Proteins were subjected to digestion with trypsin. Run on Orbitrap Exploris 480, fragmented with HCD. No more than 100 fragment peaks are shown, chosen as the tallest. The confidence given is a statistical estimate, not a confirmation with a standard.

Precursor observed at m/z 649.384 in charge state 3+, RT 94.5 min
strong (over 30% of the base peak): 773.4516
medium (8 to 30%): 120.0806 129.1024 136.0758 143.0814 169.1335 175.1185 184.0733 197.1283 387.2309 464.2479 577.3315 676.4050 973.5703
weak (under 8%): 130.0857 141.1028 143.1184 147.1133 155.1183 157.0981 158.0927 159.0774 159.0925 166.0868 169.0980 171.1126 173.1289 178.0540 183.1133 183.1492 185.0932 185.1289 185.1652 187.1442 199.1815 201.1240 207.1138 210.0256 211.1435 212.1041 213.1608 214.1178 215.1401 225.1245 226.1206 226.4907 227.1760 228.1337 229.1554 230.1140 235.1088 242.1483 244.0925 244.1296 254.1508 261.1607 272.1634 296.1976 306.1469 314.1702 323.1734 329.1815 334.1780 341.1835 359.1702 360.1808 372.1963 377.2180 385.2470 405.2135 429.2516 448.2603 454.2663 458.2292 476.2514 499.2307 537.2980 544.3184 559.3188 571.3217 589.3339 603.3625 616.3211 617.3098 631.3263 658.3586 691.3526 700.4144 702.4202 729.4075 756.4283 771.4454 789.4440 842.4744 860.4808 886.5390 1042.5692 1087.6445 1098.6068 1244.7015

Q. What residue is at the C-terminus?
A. Arginine, R.

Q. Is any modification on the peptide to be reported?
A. Nope.

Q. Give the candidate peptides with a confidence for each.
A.
  AASFVLLSALSIPVISTTR	99%

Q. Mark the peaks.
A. imm(F) (120.0806), b2 (143.0814), y1-NH3 (158.0927), internal AS (159.0774), internal PV-CO (169.1335), internal LS-CO (173.1289), y1 (175.1185), internal LS-H2O (183.1133), internal IP-CO (183.1492), internal AL (185.1289), internal VL-CO (185.1652), internal PV (197.1283), internal LL-CO (199.1815), internal LS (201.1240), internal SF-CO (207.1138), internal IP (211.1435), b3-H2O (212.1041), internal VL (213.1608), internal LL (227.1760), b3 (230.1140), internal SF (235.1088), internal LSA-H2O (254.1508), internal LSA (272.1634), internal ASF (306.1469), internal SFV (334.1780), b4-H2O (359.1702), y3 (377.2180), internal LLSA (385.2470), y7^2 (387.2309), internal ASFV (405.2135), y4 (464.2479), b5 (476.2514), y5-H2O (559.3188), b6-H2O (571.3217), y5 (577.3315), b6 (589.3339), y6 (676.4050), b7 (702.4202), y7-NH3 (756.4283), b8-H2O (771.4454), y7 (773.4516), b8 (789.4440), b9-H2O (842.4744), b9 (860.4808), y8 (886.5390), b10 (973.5703), y12 (1244.7015)

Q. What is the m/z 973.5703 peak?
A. At m/z 973.5703: b10, corresponding to the first 10 residues (AASFVLLSAL), charge 1+.

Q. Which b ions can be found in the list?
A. b2, b3, b5, b6, b7, b8, b9 and b10.

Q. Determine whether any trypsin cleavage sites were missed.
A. No.

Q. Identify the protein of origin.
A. Eukaryotic translation initiation factor 3 subunit A (TIF32, A0ABP0BNK2, Sporothrix eucalyptigena), residues 344 to 362 (shared; other genes: 1).